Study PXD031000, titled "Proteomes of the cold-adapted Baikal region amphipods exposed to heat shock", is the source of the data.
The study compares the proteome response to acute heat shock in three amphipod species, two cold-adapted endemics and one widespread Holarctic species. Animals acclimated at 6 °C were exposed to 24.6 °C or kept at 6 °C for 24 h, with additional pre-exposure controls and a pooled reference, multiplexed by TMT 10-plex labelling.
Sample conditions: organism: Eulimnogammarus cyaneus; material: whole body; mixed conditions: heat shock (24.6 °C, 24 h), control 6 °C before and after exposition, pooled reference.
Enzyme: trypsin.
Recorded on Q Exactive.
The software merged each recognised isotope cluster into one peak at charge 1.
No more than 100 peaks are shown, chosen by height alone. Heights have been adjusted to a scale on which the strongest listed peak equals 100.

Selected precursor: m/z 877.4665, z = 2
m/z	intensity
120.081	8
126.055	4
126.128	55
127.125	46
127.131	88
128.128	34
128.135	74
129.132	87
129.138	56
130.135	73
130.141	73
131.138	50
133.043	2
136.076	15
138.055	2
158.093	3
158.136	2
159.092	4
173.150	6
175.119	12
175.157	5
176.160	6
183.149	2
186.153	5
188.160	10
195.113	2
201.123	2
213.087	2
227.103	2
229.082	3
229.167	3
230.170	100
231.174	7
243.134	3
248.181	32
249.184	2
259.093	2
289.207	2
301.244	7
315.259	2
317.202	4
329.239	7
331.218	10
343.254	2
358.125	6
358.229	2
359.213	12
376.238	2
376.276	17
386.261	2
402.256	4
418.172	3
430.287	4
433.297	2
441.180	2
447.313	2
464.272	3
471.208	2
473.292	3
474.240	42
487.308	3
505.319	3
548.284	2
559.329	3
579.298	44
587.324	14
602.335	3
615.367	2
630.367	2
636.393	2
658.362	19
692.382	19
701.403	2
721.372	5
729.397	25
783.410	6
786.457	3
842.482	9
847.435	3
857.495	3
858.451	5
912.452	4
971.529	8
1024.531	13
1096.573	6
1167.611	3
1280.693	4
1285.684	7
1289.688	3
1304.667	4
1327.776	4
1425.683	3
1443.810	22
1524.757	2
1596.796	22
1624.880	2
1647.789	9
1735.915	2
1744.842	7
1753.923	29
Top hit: (tmt)-EDLAALEK(tmt)DYE, 99%
Modified residues: a TMT 6/10/11-plex tag on the N-terminus and a TMT 6/10/11-plex tag on K8
Error: -0.2 ppm
Matched intensity: 72%
Backbone bonds with an ion: 8 of 10
Observed mass: 1752.918 Da
Annotated peaks:
126.128: tag reporter
127.125: tag reporter
127.131: tag reporter
128.128: tag reporter
128.135: tag reporter
129.132: tag reporter
129.138: tag reporter
130.135: tag reporter
130.141: tag reporter
131.138: tag reporter
136.076: Imm-Y
230.170: cleaved tag
231.174: cleaved tag 13C
331.218: a1
359.213: b1
474.240: b2
559.329: a3
587.324: b3
602.335: internal EK(tmt)D
630.367: a4
658.362: b4
701.403: a5
729.397: b5
783.410: y4
842.482: b6
912.452: y5
971.529: b7
1096.573: y7
1167.611: y8
1280.693: y9
1443.810: b9
1753.923: precursor